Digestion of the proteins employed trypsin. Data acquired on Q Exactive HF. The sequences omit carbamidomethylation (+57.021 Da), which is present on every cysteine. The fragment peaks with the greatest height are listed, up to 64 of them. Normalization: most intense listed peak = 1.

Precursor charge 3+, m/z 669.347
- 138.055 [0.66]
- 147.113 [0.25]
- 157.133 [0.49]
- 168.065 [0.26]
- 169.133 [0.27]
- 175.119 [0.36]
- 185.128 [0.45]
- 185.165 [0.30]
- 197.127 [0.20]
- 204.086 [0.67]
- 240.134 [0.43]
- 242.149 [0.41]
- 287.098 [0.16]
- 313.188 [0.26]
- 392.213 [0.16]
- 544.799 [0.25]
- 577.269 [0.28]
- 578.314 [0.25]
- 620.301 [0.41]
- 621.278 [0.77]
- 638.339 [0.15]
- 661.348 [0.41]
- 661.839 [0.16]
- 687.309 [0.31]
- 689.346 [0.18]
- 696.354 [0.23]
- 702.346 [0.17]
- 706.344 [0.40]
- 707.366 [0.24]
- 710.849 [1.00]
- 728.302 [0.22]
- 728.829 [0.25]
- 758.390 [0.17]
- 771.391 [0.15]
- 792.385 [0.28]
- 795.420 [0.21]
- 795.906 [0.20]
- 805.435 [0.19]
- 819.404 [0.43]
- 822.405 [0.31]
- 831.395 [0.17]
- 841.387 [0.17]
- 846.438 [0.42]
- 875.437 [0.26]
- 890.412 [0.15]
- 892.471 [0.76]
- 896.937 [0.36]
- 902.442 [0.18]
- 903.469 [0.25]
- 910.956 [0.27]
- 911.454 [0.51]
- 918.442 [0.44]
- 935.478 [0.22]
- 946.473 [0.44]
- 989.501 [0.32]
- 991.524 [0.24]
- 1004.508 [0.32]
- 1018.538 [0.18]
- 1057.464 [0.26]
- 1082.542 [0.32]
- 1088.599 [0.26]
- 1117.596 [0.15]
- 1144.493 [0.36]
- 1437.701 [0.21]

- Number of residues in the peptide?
  It contains 20 residues.

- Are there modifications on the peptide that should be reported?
  The answer is no.

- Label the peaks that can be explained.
  147.11 (y_1 +K), 392.21 (y_4 +STG), 578.31 (y_6 +SV), 805.44 (y_8 +VQ), 892.47 (y_9 +S), 991.52 (y_10 +V), 1088.60 (y_11 +P), 544.80 (y_11(2+)), 620.30 (b_6), 831.40 (b_8 +PN), 918.44 (b_9 +S), 689.35 (y_7-17), 875.44 (y_9-17), 792.39 (y_16-17(2+)), 706.34 (b_14-17(2+))

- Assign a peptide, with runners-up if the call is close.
  YGGKDVPNSPVSVQSVSTGK [99%]

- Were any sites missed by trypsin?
  1, on the C-terminal side of K4.